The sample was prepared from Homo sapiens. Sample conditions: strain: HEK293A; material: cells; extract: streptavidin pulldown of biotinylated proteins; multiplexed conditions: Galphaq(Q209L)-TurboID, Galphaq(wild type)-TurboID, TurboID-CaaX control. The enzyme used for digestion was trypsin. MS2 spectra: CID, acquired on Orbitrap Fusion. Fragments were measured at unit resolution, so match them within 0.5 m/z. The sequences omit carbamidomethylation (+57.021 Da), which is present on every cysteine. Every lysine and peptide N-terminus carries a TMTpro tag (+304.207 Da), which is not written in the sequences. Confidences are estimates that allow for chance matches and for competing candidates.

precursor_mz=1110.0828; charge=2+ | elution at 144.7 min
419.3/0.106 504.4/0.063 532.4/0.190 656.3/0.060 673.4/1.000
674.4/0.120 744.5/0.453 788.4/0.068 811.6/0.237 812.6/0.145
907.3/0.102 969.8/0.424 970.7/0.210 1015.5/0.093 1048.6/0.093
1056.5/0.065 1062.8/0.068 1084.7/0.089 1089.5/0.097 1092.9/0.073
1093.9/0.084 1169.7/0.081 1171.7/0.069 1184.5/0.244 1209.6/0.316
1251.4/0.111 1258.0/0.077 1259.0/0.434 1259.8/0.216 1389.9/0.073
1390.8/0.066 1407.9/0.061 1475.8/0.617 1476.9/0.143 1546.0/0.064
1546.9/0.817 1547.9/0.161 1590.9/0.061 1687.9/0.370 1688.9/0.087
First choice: NIPN(+0.98)GLQEFLDPLCQR
Conf.: high
Molecular formula: C91[13C]7H156N24[15N]2O30S
Calculated mass: 2218.1377 Da
Intensity explained: 57%
Species: Homo sapiens
Order taken from the database: G5-E8, F9-L10, P12-R16
Fragment annotation: 419.3 [b1], 504.4 [a2], 532.4 [b2], 656.3 [y5-17], 673.4 [y5], 674.4 [y5+i], 744.5 [b4], 788.4 [y6], 1048.6 [y8], 1171.7 [b8], 1475.8 [y12], 1476.9 [y12+i], 1546.9 [b11], 1547.9 [b11+i], 1590.9 [y13], 1687.9 [y14], 1688.9 [y14+i]